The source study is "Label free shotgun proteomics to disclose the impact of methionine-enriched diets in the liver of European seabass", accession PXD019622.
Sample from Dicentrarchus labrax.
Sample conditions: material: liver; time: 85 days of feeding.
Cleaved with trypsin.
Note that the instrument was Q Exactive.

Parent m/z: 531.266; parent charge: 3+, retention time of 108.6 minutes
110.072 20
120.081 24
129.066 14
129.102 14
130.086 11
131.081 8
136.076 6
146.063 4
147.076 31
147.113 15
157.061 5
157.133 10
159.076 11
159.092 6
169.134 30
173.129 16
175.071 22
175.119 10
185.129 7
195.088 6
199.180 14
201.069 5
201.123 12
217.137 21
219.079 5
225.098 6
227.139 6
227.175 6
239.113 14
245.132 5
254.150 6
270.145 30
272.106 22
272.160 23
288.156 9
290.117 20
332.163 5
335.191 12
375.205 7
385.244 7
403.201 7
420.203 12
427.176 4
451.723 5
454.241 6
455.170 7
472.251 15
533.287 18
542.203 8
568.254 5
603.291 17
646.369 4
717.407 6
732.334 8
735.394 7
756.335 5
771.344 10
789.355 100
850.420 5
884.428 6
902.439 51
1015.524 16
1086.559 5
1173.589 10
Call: SSLMSALLGEMHSTK (confidence 0.99)
Formula: C66H114N18O23S2
Monoisotopic mass: 1590.7746 Da
Cleavages seen: 12 of 14
Organism: Dicentrarchus labrax
Precursor neutral mass: 1590.776 Da
Residues whose order the peaks leave open: S13-T14
Peak annotations:
| m/z | ion |
|---|---|
| 110.072 | immonium H |
| 129.102 | y1-H2O |
| 130.086 | y1-NH3 |
| 131.081 | internal SA-CO |
| 147.076 | a2 |
| 147.113 | y1 |
| 157.061 | b2-H2O |
| 157.133 | internal AL-CO |
| 159.076 | internal SA |
| 159.092 | y3-H2O 2+ |
| 173.129 | internal SL-CO |
| 175.071 | b2 |
| 185.129 | internal AL |
| 199.180 | internal LL-CO |
| 201.069 | internal MS-H2O |
| 201.123 | internal SL |
| 217.137 | internal LM-CO |
| 219.079 | internal MS |
| 225.098 | internal HS |
| 227.175 | internal LL |
| 245.132 | internal LM |
| 254.150 | internal SAL-H2O |
| 270.145 | b3-H2O |
| 272.106 | internal MSA-H2O |
| 272.160 | internal SAL |
| 288.156 | b3 |
| 290.117 | internal MSA |
| 332.163 | internal SLM |
| 335.191 | y3 |
| 385.244 | internal SALL |
| 403.201 | internal LMSA |
| 451.723 | y8 2+ |
| 454.241 | y4-H2O |
| 455.170 | internal GEMH |
| 472.251 | y4 |
| 603.291 | y5 |
| 732.334 | y6 |
| 771.344 | y7-H2O |
| 789.355 | y7 |
| 884.428 | y8-H2O |
| 902.439 | y8 |
| 1015.524 | y9 |
| 1086.559 | y10 |
| 1173.589 | y11 |